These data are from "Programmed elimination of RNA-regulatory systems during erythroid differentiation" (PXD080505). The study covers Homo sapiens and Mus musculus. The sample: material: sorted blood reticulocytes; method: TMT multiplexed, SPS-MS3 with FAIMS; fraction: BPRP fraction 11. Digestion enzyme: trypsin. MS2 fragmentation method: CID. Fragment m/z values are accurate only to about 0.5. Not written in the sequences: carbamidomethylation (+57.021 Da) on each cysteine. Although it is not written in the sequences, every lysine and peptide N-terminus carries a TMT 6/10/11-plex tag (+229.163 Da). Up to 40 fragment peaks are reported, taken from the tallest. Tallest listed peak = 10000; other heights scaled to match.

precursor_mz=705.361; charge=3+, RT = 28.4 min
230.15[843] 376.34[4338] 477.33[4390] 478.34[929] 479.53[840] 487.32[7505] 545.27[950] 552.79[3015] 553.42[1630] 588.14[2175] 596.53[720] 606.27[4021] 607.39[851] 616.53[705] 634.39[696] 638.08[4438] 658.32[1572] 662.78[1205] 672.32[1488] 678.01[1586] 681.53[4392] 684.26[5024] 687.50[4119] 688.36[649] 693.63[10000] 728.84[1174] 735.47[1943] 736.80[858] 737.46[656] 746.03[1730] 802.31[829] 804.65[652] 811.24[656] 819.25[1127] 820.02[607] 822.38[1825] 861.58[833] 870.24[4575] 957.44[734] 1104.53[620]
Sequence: SLDIGNQM(+15.99)STSEETK (99%)
PTMs: oxidation on M8 | Formula: C81[13C]8H150N20[15N]2O34S | Intensity explained: 51% | Source protein: SCY1-like protein 2 (Scyl2, Q8CFE4) | Location: 622-636 | Observed mass: 2113.061 Da | Stretches of unproven order: S1-D3, G5-Q7
Fragment annotation: 376.34 is y_1; 477.33 is y_2; 606.27 is y_3; 735.47 is y_4; 822.38 is y_5; 728.84 is y_11++; 545.27 is b_3; 658.32 is b_4; 957.44 is b_7; 1104.53 is b_8; 552.79 is b_8++; 596.53 is b_9++; 819.25 is b_13++; 870.24 is b_14++; 634.39 is y_9-H2O++; 638.08 is b_10-H2O++; 681.53 is b_11-H2O++; 746.03 is b_12-H2O++; 478.34 is y_2 isotope; 607.39 is y_3 isotope